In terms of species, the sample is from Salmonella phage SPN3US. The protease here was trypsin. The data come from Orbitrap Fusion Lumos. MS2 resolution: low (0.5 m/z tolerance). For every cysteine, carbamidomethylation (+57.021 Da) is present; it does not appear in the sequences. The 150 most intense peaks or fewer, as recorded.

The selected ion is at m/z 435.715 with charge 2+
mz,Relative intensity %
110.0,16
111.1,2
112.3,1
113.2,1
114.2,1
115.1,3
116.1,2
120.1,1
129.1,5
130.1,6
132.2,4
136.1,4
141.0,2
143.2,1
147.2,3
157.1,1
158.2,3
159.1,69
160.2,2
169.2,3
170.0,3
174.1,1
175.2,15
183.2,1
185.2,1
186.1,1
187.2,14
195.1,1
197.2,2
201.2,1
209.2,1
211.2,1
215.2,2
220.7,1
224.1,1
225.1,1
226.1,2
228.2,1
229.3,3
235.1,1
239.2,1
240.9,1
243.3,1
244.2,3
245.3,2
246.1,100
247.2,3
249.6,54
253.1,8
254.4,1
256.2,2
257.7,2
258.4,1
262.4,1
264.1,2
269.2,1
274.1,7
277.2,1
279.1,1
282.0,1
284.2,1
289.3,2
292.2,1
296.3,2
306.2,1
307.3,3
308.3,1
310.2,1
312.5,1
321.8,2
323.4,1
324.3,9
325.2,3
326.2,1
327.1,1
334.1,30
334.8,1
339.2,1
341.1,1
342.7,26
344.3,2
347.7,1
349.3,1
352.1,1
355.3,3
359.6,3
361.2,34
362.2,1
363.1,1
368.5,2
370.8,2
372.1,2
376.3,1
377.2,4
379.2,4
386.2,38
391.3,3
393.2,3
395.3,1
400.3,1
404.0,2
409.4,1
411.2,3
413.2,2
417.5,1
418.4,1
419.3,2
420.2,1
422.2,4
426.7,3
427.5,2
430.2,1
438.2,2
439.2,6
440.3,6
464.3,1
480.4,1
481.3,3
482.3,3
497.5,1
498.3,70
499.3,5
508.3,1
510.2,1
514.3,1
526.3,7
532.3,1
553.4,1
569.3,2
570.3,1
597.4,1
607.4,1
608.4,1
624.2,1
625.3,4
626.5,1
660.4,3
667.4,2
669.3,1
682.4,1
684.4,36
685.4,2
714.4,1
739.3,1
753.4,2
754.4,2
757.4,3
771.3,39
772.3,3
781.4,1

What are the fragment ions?
110.0	immonium H
158.2	y1-17
169.2	b2-18
175.2	y1
187.2	b2
246.1	y2
249.6	y4^2
342.7	y5^2
361.2	y3
362.2	y3 iso1
386.2	y6^2
481.3	y4-17
498.3	y4
499.3	y4 iso1
625.3	b5
684.4	y5
685.4	y5 iso1
753.4	y6-18
771.3	y6
772.3	y6 iso1

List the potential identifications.
VSWHDAR [firm]

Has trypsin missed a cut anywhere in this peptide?
Zero missed sites.

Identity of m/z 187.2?
It is b2 at m/z 187.2: the first 2 residues (VS), charge 1+.

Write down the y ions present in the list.
y1, y2, y3, y4, y5 and y6.